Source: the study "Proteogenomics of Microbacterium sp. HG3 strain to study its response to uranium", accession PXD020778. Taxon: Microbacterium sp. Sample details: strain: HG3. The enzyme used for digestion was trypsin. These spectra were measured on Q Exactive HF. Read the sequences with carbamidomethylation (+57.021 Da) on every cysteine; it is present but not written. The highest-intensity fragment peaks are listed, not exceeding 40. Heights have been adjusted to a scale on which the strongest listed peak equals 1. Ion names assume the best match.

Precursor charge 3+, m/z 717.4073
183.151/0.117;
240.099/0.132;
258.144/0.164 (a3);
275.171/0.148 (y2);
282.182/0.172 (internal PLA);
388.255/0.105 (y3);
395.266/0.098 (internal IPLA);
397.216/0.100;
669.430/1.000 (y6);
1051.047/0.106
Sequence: IGDADVVTVGALEQIPLALQK
P(correct): 60%